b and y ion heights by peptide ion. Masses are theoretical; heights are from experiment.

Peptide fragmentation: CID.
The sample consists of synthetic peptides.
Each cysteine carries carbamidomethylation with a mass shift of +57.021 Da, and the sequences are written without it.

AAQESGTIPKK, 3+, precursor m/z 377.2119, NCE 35
143.081:17 [b2]
147.113:2 [y1]
186.634:1 [y3(2+)]
243.176:2 [y4(2+)]
271.140:4 [b3]
275.208:1 [y2]
322.211:2 [y6(2+)]
365.727:26 [y7(2+)]
372.261:11 [y3]
400.183:3 [b4]
430.248:34 [y8(2+)]
485.345:66 [y4]
487.215:8 [b5]
492.261:2 [b10(2+)]
494.277:100 [y9(2+)]
529.796:21 [y10(2+)]
544.236:1 [b6]
586.392:1 [y5]
643.414:1 [y6]
645.284:1 [b7]
730.446:1 [y7]
758.368:1 [b8]
859.488:1 [y8]

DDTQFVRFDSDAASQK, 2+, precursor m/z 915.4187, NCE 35
275.171:1 [y2]
332.109:1 [b3]
362.203:7 [y3]
411.185:1 [y8(2+)]
433.241:3 [y4]
460.167:1 [b4]
504.278:25 [y5]
505.241:3 [b8(2+)]
562.754:1 [b9(2+)]
562.770:1 [y10(2+)]
606.270:1 [b10(2+)]
607.236:3 [b5]
612.304:1 [y11(2+)]
619.305:2 [y6]
663.784:1 [b11(2+)]
685.839:3 [y12(2+)]
699.302:2 [b12(2+)]
706.304:22 [b6]
706.337:22 [y7]
734.821:2 [b13(2+)]
749.868:2 [y13(2+)]
778.337:2 [b14(2+)]
800.392:100 [y14(2+)]
821.364:4 [y8]
842.366:1 [b15(2+)]
857.905:37 [y15(2+)]
862.405:7 [b7]
968.432:5 [y9]
1009.474:6 [b8]
1124.501:39 [b9]
1124.533:39 [y10]
1211.533:6 [b10]
1223.601:3 [y11]
1326.560:42 [b11]
1370.670:3 [y12]
1397.597:9 [b12]
1468.634:17 [b13]
1498.729:1 [y13]
1555.666:7 [b14]
1599.776:1 [y14]
1683.724:6 [b15]

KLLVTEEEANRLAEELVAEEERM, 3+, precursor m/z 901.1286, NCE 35
278.197:1 [b5(2+)]
306.159:2 [y2]
347.147:1 [y5(2+)]
355.270:2 [b3]
407.239:1 [b7(2+)]
432.200:1 [y7(2+)]
435.202:9 [y3]
454.339:6 [b4]
507.279:1 [b9(2+)]
553.263:1 [y9(2+)]
555.386:3 [b5]
564.245:10 [y4]
564.301:10 [b10(2+)]
642.351:7 [b11(2+)]
653.303:2 [y11(2+)]
684.429:7 [b6]
693.287:17 [y5]
698.893:6 [b12(2+)]
709.845:2 [y12(2+)]
734.412:12 [b13(2+)]
764.324:41 [y6]
787.896:5 [y13(2+)]
798.933:15 [b14(2+)]
813.472:6 [b7]
863.393:58 [y7]
863.455:58 [b15(2+)]
880.436:19 [y15(2+)]
919.997:35 [b16(2+)]
942.514:4 [b8]
944.957:10 [y16(2+)]
969.531:47 [b17(2+)]
976.477:11 [y8]
1005.049:28 [b18(2+)]
1009.478:22 [y17(2+)]
1013.551:4 [b9]
1069.571:12 [b19(2+)]
1074.000:25 [y18(2+)]
1105.519:11 [y9]
1124.524:100 [y19(2+)]
1127.594:3 [b10]
1134.092:8 [b20(2+)]
1174.058:64 [y20(2+)]
1198.613:8 [b21(2+)]
1230.600:92 [y21(2+)]
1234.562:8 [y10]
1276.664:4 [b22(2+)]
1283.695:1 [b11]
1287.142:58 [y22(2+)]
1305.599:6 [y11]
1396.779:1 [b12]
1418.683:2 [y12]
1467.817:2 [b13]
1574.784:1 [y13]
1596.859:1 [b14]
1688.827:1 [y14]
1725.902:1 [b15]
1759.864:1 [y15]
1838.986:1 [b16]

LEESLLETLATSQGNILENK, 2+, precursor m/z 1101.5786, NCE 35
372.177:9 [b3]
390.198:11 [y3]
459.209:1 [b4]
503.282:39 [y4]
552.288:1 [y10(2+)]
572.293:4 [b5]
587.807:1 [y11(2+)]
616.366:11 [y5]
644.349:1 [y12(2+)]
685.377:7 [b6]
694.873:1 [y13(2+)]
730.409:14 [y6]
759.394:1 [y14(2+)]
787.431:56 [y7]
814.419:10 [b7]
872.478:1 [y16(2+)]
915.467:47 [b8]
915.489:47 [y8]
915.994:47 [y17(2+)]
1002.521:84 [y9]
1028.551:27 [b9]
1045.037:1 [y19(2+)]
1103.569:1 [y10]
1174.606:100 [y11]
1200.636:21 [b11]
1287.668:31 [b12]
1287.690:31 [y12]
1388.738:36 [y13]
1415.726:11 [b13]
1472.748:8 [b14]
1517.781:26 [y14]
1586.791:7 [b15]
1630.865:12 [y15]
1699.875:37 [b16]
1743.949:1 [y16]
1812.959:17 [b17]
1830.981:1 [y17]
1942.002:14 [b18]
1960.023:1 [y18]

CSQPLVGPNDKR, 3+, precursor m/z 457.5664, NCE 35
152.111:2 [y2(2+)]
175.119:9 [y1]
248.070:10 [b2]
303.214:12 [y2]
315.172:15 [y5(2+)]
343.683:57 [y6(2+)]
376.129:13 [b3]
393.217:24 [y7(2+)]
418.241:3 [y3]
449.759:11 [y8(2+)]
473.181:10 [b4]
498.285:100 [y9(2+)]
532.284:3 [y4]
562.315:28 [y10(2+)]
586.265:18 [b5]
598.790:3 [b11(2+)]
605.831:23 [y11(2+)]
629.337:13 [y5]
685.334:7 [b6]
686.358:26 [y6]
742.355:2 [b7]
785.426:9 [y7]
839.408:1 [b8]
898.510:1 [y8]
995.563:1 [y9]
1068.478:1 [b10]

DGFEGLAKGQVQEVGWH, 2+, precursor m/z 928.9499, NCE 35
320.124:1 [b3]
342.156:7 [y2]
399.178:24 [y3]
438.217:1 [b9(2+)]
449.167:1 [b4]
498.246:17 [y4]
502.246:1 [b10(2+)]
506.188:3 [b5]
520.251:1 [y9(2+)]
551.780:1 [b11(2+)]
584.299:3 [y10(2+)]
619.272:9 [b6]
627.289:10 [y5]
676.359:2 [y12(2+)]
680.331:4 [b13(2+)]
690.309:13 [b7]
704.870:29 [y13(2+)]
729.865:2 [b14(2+)]
755.347:9 [y6]
758.376:4 [b15(2+)]
769.392:15 [y14(2+)]
818.404:8 [b8]
842.926:7 [y15(2+)]
851.415:9 [b16(2+)]
854.416:20 [y7]
871.436:100 [y16(2+)]
875.426:20 [b9]
982.474:4 [y8]
1003.484:12 [b10]
1039.496:67 [y9]
1102.553:15 [b11]
1167.591:30 [y10]
1230.611:8 [b12]
1238.628:29 [y11]
1351.712:3 [y12]
1359.654:12 [b13]
1408.733:5 [y13]
1458.722:20 [b14]
1515.744:9 [b15]
1537.776:1 [y14]
1684.844:5 [y15]
1701.823:20 [b16]

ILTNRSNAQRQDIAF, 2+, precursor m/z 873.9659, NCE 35
328.223:1 [b3]
350.207:1 [y3]
400.225:1 [b7(2+)]
439.230:1 [y7(2+)]
442.266:1 [b4]
465.234:1 [y4]
499.773:1 [b9(2+)]
575.286:1 [y10(2+)]
577.823:7 [b10(2+)]
593.293:1 [y5]
598.367:2 [b5]
641.852:3 [b11(2+)]
653.337:1 [y11(2+)]
685.399:1 [b6]
699.366:100 [b12(2+)]
710.358:1 [y12(2+)]
749.394:2 [y6]
755.908:6 [b13(2+)]
760.882:2 [y13(2+)]
791.426:9 [b14(2+)]
799.442:2 [b7]
817.424:1 [y14(2+)]
877.453:1 [y7]
948.490:2 [y8]
998.538:4 [b9]
1062.533:2 [y9]
1149.565:5 [y10]
1154.639:3 [b10]
1282.698:1 [b11]
1305.666:1 [y11]
1419.709:1 [y12]
1520.756:1 [y13]

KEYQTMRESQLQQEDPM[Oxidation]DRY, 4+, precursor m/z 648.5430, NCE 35
182.081:2 [y1]
211.108:1 [b3(2+)]
227.108:5 [y3(2+)]
258.145:11 [b2]
275.137:1 [b4(2+)]
313.157:3 [b7(3+)]
338.182:15 [y2]
349.152:44 [y5(2+)]
356.171:5 [b8(3+)]
385.182:4 [b9(3+)]
391.181:6 [b6(2+)]
406.666:16 [y6(2+)]
421.208:17 [b3]
427.868:9 [b10(3+)]
453.209:12 [y3]
465.563:36 [b11(3+)]
469.232:11 [b7(2+)]
471.187:17 [y7(2+)]
508.249:51 [b12(3+)]
535.216:42 [y8(2+)]
550.935:44 [b13(3+)]
577.269:14 [b9(2+)]
593.949:53 [b14(3+)]
599.246:22 [y9(2+)]
600.245:17 [y4]
604.272:26 [y14(3+)]
632.292:67 [b15(3+)]
641.298:52 [b10(2+)]
650.314:1 [b5]
664.642:6 [b16(3+)]
681.635:5 [y16(3+)]
697.297:55 [y5]
697.840:96 [b11(2+)]
719.817:5 [y11(2+)]
724.321:10 [y17(3+)]
751.997:15 [b18(3+)]
761.870:100 [b12(2+)]
763.333:29 [y12(2+)]
778.676:9 [y18(3+)]
781.355:11 [b6]
804.030:62 [b19(3+)]
812.324:65 [y6]
821.690:18 [y19(3+)]
825.899:29 [b13(2+)]
890.420:42 [b14(2+)]
937.456:5 [b7]
941.367:28 [y7]
947.934:54 [b15(2+)]
971.425:6 [y15(2+)]
996.460:6 [b16(2+)]
1066.499:3 [b8]
1069.426:20 [y8]
1127.491:3 [b18(2+)]
1153.531:1 [b9]
1167.510:36 [y18(2+)]
1197.484:1 [y9]